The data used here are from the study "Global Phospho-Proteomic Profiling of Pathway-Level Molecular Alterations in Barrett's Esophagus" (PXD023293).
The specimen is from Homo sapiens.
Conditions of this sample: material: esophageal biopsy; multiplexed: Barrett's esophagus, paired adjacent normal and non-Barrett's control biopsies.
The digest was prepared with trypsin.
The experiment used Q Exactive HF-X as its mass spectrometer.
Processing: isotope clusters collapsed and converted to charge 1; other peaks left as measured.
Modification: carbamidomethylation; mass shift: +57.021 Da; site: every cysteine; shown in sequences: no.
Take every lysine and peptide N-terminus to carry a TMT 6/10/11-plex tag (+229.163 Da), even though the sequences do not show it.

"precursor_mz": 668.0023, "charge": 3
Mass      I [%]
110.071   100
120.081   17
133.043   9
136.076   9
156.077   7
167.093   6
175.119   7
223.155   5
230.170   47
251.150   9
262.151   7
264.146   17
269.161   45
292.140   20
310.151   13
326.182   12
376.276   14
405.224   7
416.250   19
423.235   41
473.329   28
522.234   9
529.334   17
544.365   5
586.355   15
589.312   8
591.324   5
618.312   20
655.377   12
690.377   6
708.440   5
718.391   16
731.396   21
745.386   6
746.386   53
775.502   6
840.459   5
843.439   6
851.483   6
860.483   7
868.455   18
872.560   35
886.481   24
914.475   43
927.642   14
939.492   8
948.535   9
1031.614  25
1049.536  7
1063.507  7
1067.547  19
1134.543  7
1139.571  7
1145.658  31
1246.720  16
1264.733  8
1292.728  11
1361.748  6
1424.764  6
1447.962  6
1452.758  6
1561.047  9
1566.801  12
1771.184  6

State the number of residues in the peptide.
The peptide is 15 residues long.

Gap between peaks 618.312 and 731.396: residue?
The gap comes to 113.084. The residue that fits is leucine or isoleucine (L/I), residue mass 113.084.

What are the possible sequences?
MQELHAAEILDMESR (prob. 99%)

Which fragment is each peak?
Imm-H 110.071; whole tag 230.170; b4 731.396; b3 618.312; b5 868.455; y4 522.234; b6 939.492; y10 1134.543; b8 1139.571; y9 1063.507; y2 262.151; y1 175.119; a5 840.459

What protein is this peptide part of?
A-kinase anchor protein 9 (AKAP9, Q99996), residues 2831 to 2845.

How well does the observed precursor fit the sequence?
Calculated m/z 668.0027 implies an error of -0.6 ppm.